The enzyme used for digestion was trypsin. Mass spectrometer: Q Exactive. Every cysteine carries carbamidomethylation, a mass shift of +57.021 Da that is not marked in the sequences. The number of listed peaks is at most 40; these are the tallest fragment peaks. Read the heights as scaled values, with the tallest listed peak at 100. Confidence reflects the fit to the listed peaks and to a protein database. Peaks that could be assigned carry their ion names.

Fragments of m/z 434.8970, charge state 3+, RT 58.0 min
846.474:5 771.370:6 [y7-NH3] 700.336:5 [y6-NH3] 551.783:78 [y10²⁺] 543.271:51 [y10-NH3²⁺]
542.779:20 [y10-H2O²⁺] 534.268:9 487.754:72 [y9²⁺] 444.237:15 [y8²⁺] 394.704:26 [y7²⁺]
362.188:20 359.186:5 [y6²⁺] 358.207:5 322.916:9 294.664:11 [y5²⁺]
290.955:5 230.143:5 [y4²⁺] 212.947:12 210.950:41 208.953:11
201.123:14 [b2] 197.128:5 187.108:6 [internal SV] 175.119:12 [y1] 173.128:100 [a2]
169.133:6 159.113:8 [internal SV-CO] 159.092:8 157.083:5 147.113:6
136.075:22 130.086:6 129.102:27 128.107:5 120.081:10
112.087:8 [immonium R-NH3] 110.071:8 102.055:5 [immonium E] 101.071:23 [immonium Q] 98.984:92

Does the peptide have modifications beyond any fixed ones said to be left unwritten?
None to report.

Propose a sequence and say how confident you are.
  SLQSVAEERAGR - high, 99%

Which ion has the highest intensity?
m/z 173.128 is assigned as a2, that is, the first 2 residues (SL), charge 1+, minus CO.

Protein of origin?
Large ribosomal subunit protein eL15 (RPL15, P61313, Homo sapiens), residues 97 to 108.